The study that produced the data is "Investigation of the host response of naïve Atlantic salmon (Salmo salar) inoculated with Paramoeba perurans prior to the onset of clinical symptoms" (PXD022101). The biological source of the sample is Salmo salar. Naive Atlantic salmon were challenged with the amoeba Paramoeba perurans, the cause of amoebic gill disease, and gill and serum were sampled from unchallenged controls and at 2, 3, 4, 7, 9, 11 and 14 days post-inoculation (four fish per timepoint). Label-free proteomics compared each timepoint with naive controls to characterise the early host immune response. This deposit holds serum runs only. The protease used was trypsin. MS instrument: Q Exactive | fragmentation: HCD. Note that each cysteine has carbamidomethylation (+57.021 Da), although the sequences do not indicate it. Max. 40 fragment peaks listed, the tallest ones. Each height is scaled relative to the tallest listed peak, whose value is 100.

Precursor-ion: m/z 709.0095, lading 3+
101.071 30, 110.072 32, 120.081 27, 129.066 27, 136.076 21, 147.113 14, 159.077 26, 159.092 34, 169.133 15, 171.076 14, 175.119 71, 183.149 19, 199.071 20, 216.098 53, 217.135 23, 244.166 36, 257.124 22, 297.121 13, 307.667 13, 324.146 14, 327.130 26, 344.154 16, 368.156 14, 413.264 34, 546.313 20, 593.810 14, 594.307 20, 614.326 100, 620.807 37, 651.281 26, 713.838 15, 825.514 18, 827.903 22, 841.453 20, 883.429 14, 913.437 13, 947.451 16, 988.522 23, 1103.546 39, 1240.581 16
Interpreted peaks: 175.119 is y1 | 614.326 is y5 | 307.667 is y5^2 | 841.453 is y7 | 988.522 is y8 | 1103.546 is y9 | 620.807 is y10^2 | 216.098 is b2 | 344.154 is b3 | 199.071 is b2-17 | 327.130 is b3-17 | 129.066 is int. GA | 257.124 is int. QQ | 324.146 is int. WH | 101.071 is imm. Q | 110.072 is imm. H | 120.081 is imm. F | 159.092 is imm. W
Sequence: TNQQGAVWHDFNLPNLDR
ID confidence: 99%
Could also be: n/a
PTMs: none
Monoisotopic mass: 2124.0137 Da
Bonds covered: 8 of 17
Neutral mass: 2124.007 Da
Residues the ladder does not order: T1-N2, Q4-W8, N12-L13, P14-D17